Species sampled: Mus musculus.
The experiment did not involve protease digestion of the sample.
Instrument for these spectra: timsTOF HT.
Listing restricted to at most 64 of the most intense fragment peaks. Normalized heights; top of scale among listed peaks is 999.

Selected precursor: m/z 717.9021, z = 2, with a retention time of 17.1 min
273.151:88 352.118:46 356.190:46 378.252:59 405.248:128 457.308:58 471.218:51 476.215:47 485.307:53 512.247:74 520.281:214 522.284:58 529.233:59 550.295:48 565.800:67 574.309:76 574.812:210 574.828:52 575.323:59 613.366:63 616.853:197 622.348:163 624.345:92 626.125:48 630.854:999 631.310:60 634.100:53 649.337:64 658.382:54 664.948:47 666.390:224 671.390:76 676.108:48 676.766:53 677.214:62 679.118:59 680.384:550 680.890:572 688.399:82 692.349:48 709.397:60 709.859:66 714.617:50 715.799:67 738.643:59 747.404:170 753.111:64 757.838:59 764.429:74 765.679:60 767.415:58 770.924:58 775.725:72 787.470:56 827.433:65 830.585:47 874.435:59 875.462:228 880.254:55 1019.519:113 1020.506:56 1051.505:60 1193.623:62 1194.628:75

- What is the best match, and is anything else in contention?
  KIYDQVQSGKLVG (very high, 99%)

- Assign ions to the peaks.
  688.399 [y(7)] | 787.470 [y(8) +V] | 1193.623 [y(11) +YDQ] | 405.248 [b(3) +KIY] | 520.281 [b(4) +D] | 747.404 [b(6) +QV] | 875.462 [b(7) +Q] | 1019.519 [b(9) +SG] | 574.309 [b(10)²⁺ +K] | 630.854 [b(11)²⁺ +L] | 680.384 [b(12)²⁺ +V] | 631.310 [b(5)-NH3] | 565.800 [b(10)-NH3²⁺] | 671.390 [b(12)-H2O²⁺] | 709.397 [parent-NH3²⁺] | 356.190 [int. QVQ] | 471.218 [int. DQVQ] | 680.890 [b(12)²⁺ 13C] | 1194.628 [y(11) 13C]

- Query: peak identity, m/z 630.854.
  m/z 630.854 represents b(11)²⁺, namely the first 11 residues (KIYDQVQSGKL), charge 2+.